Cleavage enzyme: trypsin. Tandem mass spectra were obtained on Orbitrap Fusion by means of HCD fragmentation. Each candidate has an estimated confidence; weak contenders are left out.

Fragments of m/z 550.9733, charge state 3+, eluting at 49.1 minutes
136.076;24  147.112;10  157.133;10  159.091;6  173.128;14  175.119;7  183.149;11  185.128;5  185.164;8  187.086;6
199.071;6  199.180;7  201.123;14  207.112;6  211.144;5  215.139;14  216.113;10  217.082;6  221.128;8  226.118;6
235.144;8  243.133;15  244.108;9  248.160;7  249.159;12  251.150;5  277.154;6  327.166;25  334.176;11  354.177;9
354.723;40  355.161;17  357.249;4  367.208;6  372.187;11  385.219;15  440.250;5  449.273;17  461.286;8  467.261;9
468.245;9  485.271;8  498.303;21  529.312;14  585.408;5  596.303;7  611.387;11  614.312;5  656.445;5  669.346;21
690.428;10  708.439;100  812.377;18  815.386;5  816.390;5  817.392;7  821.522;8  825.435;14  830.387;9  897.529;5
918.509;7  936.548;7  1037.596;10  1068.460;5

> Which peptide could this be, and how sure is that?
QSGVIETDLPILHTK
Certainty: confident, 99%

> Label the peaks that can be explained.
147.112 y1 | 183.149 int. LP-CO | 199.071 b2-NH3 | 211.144 int. LP | 215.139 int. IE-CO | 217.082 int. TD | 243.133 int. IE | 248.160 y2 | 251.150 int. LH | 354.177 b4-H2O | 354.723 y6++ | 355.161 b4-NH3 | 367.208 y3-H2O | 372.187 b4 | 385.219 y3 | 461.286 int. PILH | 467.261 b5-H2O | 468.245 b5-NH3 | 485.271 b5 | 498.303 y4 | 596.303 b6-H2O | 611.387 y5 | 614.312 b6 | 690.428 y6-H2O | 708.439 y6 | 812.377 b8-H2O | 821.522 y7 | 830.387 b8 | 936.548 y8 | 1037.596 y9